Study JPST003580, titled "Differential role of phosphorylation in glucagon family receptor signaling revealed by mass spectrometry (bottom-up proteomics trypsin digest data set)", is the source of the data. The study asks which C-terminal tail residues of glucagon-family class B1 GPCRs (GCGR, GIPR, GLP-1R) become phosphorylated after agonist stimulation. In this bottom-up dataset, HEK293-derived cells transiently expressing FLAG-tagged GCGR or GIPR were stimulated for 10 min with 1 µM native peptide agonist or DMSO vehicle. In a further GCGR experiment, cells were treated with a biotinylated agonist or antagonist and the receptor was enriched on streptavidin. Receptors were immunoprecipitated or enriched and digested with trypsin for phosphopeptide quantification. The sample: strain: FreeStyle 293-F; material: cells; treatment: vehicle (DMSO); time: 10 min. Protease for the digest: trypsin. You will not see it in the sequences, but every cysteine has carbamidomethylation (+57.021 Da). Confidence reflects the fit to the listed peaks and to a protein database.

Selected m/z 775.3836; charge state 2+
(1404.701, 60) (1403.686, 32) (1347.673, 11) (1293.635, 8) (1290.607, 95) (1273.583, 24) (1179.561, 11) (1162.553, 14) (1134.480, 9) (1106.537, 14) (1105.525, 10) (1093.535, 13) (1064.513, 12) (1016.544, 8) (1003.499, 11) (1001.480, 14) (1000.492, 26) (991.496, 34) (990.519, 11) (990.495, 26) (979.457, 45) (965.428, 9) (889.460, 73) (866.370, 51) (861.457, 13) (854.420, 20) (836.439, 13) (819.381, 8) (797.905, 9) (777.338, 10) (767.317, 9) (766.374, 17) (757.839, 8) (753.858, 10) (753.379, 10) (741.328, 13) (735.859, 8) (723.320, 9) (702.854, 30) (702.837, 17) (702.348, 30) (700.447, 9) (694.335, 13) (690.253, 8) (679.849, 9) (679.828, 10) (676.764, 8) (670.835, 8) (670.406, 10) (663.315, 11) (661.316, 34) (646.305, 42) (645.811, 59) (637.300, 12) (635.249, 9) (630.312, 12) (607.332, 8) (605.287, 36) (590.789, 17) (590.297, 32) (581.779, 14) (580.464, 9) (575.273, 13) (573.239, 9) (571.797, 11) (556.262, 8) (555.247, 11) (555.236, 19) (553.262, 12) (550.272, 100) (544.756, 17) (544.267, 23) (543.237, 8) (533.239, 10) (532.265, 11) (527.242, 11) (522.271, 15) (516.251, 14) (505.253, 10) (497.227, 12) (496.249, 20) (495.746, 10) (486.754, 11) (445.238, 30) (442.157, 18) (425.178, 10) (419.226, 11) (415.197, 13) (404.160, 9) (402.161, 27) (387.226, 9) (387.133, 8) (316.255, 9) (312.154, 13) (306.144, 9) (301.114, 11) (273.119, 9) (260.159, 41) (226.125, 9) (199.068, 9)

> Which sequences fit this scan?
{"IHNANPELTDGQIQ": "almost certain, 99%"}

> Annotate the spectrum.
[(260.159, "y(2)"), (301.114, "int DGQ"), (402.161, "int TDGQ"), (445.238, "y(4)"), (486.754, "b(9)-H2O^2"), (495.746, "b(9)^2"), (532.265, "b(5)-H2O"), (533.239, "b(5)-NH3"), (543.237, "y(5)-NH3"), (544.267, "b(10)-H2O^2"), (544.756, "b(10)-NH3^2"), (550.272, "b(5)"), (553.262, "b(10)^2"), (556.262, "int PELTD"), (581.779, "b(11)^2"), (630.312, "b(6)-NH3"), (637.300, "b(12)-NH3^2"), (645.811, "b(12)^2"), (661.316, "y(6)"), (702.348, "b(13)^2"), (702.854, "b(13)^2+i"), (766.374, "precursor-H2O^2"), (861.457, "a(8)"), (889.460, "b(8)"), (990.495, "b(9)"), (1000.492, "y(9)"), (1105.525, "b(10)"), (1106.537, "b(10)+i"), (1162.553, "b(11)"), (1273.583, "b(12)-NH3"), (1290.607, "b(12)"), (1403.686, "b(13)")]

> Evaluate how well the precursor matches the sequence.
With a calculated m/z of 775.3839, the error comes to -0.4 ppm.

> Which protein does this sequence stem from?
Acetyl-CoA carboxylase 1 (ACACA, Q13085), residues 2232 to 2245.

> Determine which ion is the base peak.
It is b(5) at m/z 550.272: the first 5 residues (IHNAN), charge 1+.